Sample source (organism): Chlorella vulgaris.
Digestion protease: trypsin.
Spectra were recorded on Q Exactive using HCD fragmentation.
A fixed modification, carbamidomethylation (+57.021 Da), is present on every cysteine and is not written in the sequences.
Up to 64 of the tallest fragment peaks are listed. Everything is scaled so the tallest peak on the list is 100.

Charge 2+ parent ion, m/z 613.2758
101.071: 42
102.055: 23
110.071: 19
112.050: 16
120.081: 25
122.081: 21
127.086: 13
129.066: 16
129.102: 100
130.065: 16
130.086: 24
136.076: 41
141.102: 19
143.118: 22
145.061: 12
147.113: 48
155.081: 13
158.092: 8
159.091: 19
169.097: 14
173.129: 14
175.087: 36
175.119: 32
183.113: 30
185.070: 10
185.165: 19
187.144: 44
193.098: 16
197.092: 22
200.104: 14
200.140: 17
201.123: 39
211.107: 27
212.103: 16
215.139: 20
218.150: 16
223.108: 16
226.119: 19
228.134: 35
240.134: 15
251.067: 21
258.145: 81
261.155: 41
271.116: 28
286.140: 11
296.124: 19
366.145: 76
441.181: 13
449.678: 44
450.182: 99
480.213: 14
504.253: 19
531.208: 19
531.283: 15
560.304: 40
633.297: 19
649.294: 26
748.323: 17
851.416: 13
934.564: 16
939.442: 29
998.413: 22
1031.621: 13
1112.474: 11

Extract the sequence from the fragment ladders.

For the precursor at m/z 613.2758 in charge state 2+, the neutral mass is 1224.537 Da.

y ions: C-terminus first, starting mass water plus a proton (19.018):
y1 147.113: +128.095 = K
y2 261.155: +114.042 = N
y4 504.253: +243.098 = a gap that could be D + Q, or E + N, or G + W
y5 633.297: +129.044 = E
y6 748.323: +115.026 = D
y8 998.413: +250.090 = a gap that could be S + Y
y9 1112.474: +114.061 = N
How far from the last y ion to MH+? 113.07 = L/I

Partial sequence: LN<gap 250.090>DE<gap 243.098>NK. Each L may be isoleucine.

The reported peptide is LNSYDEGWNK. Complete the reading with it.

Gap 250.090 -> SY (250.095)
Gap 243.098 -> GW (243.101)
The whole peptide comes to 1224.541 Da, against 1224.537 measured.

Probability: 99%
Identified fragments: y1 147.113, y2 261.155, y4 504.253, y5 633.297, y6 748.323, y8 998.413, y9 1112.474, b2 228.134, y1-H2O 129.102, y1-NH3 130.086, b2-NH3 211.107, a2 200.140, immonium E 102.055, immonium Y 136.076, immonium W 159.091